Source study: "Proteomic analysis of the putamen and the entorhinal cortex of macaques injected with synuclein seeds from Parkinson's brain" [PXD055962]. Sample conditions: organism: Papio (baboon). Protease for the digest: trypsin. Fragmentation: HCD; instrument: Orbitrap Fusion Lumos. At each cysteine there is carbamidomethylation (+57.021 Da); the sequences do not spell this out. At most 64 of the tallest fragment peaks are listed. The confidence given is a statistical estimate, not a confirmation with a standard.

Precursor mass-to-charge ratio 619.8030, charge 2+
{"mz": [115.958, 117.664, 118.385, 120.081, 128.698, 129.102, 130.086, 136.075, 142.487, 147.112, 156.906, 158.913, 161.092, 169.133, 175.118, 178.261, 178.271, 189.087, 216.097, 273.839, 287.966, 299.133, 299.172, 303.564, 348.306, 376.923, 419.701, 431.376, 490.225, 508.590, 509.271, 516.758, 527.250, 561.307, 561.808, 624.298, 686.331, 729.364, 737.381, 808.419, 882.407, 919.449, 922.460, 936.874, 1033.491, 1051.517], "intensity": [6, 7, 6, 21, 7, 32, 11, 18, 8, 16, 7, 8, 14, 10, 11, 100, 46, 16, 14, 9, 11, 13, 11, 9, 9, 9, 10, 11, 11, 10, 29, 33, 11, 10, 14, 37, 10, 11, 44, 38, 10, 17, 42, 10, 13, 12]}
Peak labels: 147.112 (y(1)), 509.271 (y(4)), 624.298 (y(5)), 737.381 (y(6)), 808.419 (y(7)), 922.460 (y(8)), 189.087 (b(2)), 129.102 (y(1)-H2O), 130.086 (y(1)-NH3), 1033.491 (y(9)-NH3), 516.758 (y(9)-H2O 2+), 299.133 (b(3)-H2O), 161.092 (a(2)), 216.097 (internal SQ), 299.172 (internal NAL), 120.081 (immonium F)
What it could be:
  TSQNALDFNTK - 0.99
PTMs: none
Calculated mass: 1237.5939 Da
Matched intensity: 47%
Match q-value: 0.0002
Source protein: Phospholipid-transporting ATPase (ATP8A1, A0A2I3MPM1)
Neutral mass: 1237.591 Da
Order not fixed by the main ion series: T1-S2, F8-T10